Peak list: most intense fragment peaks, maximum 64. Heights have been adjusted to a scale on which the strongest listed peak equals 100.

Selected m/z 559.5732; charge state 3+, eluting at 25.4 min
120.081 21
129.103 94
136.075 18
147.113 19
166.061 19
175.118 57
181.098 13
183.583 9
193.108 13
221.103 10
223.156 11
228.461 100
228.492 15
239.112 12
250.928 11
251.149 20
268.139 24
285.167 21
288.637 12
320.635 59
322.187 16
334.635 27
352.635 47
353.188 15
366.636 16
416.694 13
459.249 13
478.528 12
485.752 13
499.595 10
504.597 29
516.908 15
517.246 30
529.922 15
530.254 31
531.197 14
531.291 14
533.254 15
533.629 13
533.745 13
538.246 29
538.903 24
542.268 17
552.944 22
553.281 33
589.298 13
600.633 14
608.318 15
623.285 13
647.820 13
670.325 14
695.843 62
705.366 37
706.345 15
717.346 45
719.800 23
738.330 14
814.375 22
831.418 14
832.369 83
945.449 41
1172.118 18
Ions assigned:
832.369  y7
175.118  y1
717.346  y6
945.449  y8
814.375  y7-H2O
120.081  Imm-F
136.075  Imm-Y
322.187  y2
366.636  b5++
533.254  y9-NH3++
416.694  y7++
623.285  y10++
459.249  y3
221.103  b2-CH4SO
Best match: HM[Oxidation]M[Oxidation]YHLDGNSHFR - 99%
Modifications: oxidation on M2 and oxidation on M3; Calculated monoisotopic mass: 1675.6984 Da; Bonds covered: 7 of 12; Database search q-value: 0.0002; Taxon: Homo sapiens; Residues whose order the peaks leave open: H1-M3, Y4-H5, G8-S10

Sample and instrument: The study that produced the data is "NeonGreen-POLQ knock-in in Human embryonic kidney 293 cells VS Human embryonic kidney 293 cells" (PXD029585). Taxon: Homo sapiens. Pull-down of endogenously NeonGreen-tagged DNA polymerase theta (Polθ) from nuclear extracts of HEK-293T knock-in cells to identify its binding partners, compared with the same beads incubated in extracts of untagged parental HEK cells. The study addresses how Polθ repairs DNA double-strand breaks in mitosis and interacts with homologous recombination proteins; three independent experiments were analysed. Conditions of this sample: strain: HEK-293T; material: nuclear extract; extract: mNeonGreen-Trap immunoprecipitation. Digested with trypsin. How were the spectra acquired? On Orbitrap Exploris 480, using HCD.